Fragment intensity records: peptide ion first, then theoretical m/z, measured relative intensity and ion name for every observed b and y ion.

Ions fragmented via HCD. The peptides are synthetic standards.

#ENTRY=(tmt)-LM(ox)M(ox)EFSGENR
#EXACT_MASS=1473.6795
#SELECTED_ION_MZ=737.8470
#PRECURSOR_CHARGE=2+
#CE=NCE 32
# m/z;RelativeIntensity;Annotation
175.1190;357;y1
289.1619;999;y2
343.2543;500;b1
475.2259;143;y4
490.2897;71;b2
562.2579;71;y5
709.3264;285;y6
766.3677;71;b4
838.3690;143;y7
1186.5321;143;b8

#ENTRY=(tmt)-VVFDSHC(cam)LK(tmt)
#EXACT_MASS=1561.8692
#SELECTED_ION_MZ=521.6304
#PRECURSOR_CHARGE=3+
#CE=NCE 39
# m/z;RelativeIntensity;Annotation
325.1989;30;y3(2+)
329.2386;300;b1
376.2757;819;y1
393.7283;300;y4(2+)
428.3070;330;b2
437.2443;210;y5(2+)
457.7503;160;b6(2+)
489.3598;829;y2
494.7578;20;y6(2+)
537.7656;70;b7(2+)
568.2920;30;y7(2+)
575.3754;130;b3
617.8262;40;y8(2+)
649.3904;999;y3
690.4024;899;b4
777.4344;490;b5
786.4493;40;y4
873.4814;20;y5
914.4933;30;b6
988.5084;10;y6

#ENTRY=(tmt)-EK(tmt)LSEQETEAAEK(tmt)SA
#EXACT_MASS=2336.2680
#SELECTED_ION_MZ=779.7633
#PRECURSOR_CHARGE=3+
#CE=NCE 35
# m/z;RelativeIntensity;Annotation
358.7390;70;b2(2+)
359.2128;140;b1
415.2810;160;b3(2+)
458.7970;140;b4(2+)
523.3184;589;b5(2+)
534.3448;410;y3
587.3476;719;b6(2+)
651.8689;939;b7(2+)
663.3875;400;y4
702.3928;609;b8(2+)
716.4707;40;b2
734.4246;539;y5
766.9141;999;b9(2+)
802.4326;509;b10(2+)
805.4617;559;y6
837.9512;280;b11(2+)
902.4725;210;b12(2+)
934.5043;240;y7
990.0385;80;y14(2+)
1035.5520;260;y8
1045.6294;90;b5
1164.5946;90;y9
1292.6532;80;y10
1302.7306;110;b7
1403.7782;70;b8

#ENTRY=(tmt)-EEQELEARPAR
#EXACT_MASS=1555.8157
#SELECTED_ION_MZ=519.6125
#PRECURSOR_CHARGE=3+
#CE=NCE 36
# m/z;RelativeIntensity;Annotation
172.1080;20;y3(2+)
175.1190;250;y1
246.1561;10;y2
250.1586;20;y4(2+)
285.6772;999;y5(2+)
343.2088;280;y3
350.1985;20;y6(2+)
359.2128;90;b1
406.7405;400;y7(2+)
471.2618;20;y8(2+)
488.2554;190;b2
535.2911;100;y9(2+)
570.3470;40;y5
599.8124;110;y10(2+)
607.8144;80;b8(2+)
616.3140;230;b3
691.8593;140;b10(2+)
699.3896;20;y6
745.3566;450;b4
812.4737;10;y7
858.4406;110;b5
987.4832;160;b6
1058.5204;10;b7

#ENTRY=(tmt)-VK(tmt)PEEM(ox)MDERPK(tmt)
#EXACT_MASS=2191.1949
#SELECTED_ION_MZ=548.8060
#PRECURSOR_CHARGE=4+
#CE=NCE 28
# m/z;RelativeIntensity;Annotation
315.2184;50;y3(2+)
329.2386;10;b1
343.7519;60;b2(2+)
379.7397;999;y4(2+)
456.7996;20;b4(2+)
473.3285;70;y2
521.3209;40;b5(2+)
573.9652;30;b10(3+)
594.8386;20;b6(2+)
621.9951;10;y11(3+)
717.8723;340;b8(2+)
753.8601;10;y10(2+)
782.3936;10;b9(2+)

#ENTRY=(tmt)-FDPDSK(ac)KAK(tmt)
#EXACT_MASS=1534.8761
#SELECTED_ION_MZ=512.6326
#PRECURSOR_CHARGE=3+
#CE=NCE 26
# m/z;RelativeIntensity;Annotation
288.2076;110;y3(2+)
373.2603;70;y4(2+)
376.2757;260;y1
416.7763;490;y5(2+)
447.3128;599;y2
492.2656;649;b2
522.8162;999;y7(2+)
575.4078;230;y3
580.3297;20;y8(2+)
580.8111;80;b8(2+)
704.3453;240;b4
791.3773;70;b5
961.4828;120;b6

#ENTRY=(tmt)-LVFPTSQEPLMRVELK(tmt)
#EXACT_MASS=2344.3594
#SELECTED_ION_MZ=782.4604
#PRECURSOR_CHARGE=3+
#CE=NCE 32
# m/z;RelativeIntensity;Annotation
343.2543;579;b1
376.2757;160;y1
437.2896;30;y5(2+)
442.3227;619;b2
489.3598;190;y2
502.8098;20;y6(2+)
589.3911;549;b3
607.8782;999;y8(2+)
618.4024;110;y3
672.3995;20;y9(2+)
686.4438;10;b4
717.4708;140;y4
736.4288;30;y10(2+)
779.9448;50;y11(2+)
787.4915;60;b5
814.9552;70;b12(2+)
830.4687;60;y12(2+)
864.4894;20;b13(2+)
873.5719;10;y5
874.5236;50;b6
878.9951;919;y13(2+)
929.0107;130;b14(2+)
952.5293;669;y14(2+)
985.5527;50;b15(2+)
1002.0635;519;y15(2+)
1002.5822;599;b7
1131.6248;320;b8
1214.7493;50;y8
1341.7616;10;b10
1343.7919;10;y9
1756.9829;30;y13

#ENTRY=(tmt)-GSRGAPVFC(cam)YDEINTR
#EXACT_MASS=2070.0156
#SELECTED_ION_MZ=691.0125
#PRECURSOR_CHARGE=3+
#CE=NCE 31
# m/z;RelativeIntensity;Annotation
175.1190;210;y1
265.6660;80;b3(2+)
276.1666;50;y2
294.1768;30;b4(2+)
329.6953;90;b5(2+)
378.2217;50;b6(2+)
390.2096;70;y3
427.7559;180;b7(2+)
501.2901;230;b8(2+)
503.2936;260;y4
530.3248;10;b3
581.3055;280;b9(2+)
609.2664;30;y9(2+)
632.3362;579;y5
658.3834;90;b5
662.8371;130;b10(2+)
707.3270;70;y11(2+)
720.3506;999;b11(2+)
747.3632;300;y6
784.8719;709;b12(2+)
841.4139;220;b13(2+)
854.5046;90;b7
898.4354;260;b14(2+)
910.4265;350;y7
948.9592;140;b15(2+)
1001.5730;60;b8
1070.4572;320;y8
1161.6036;20;b9
1217.5255;290;y9
1316.5940;30;y10
1413.6467;70;y11
1541.7053;20;y13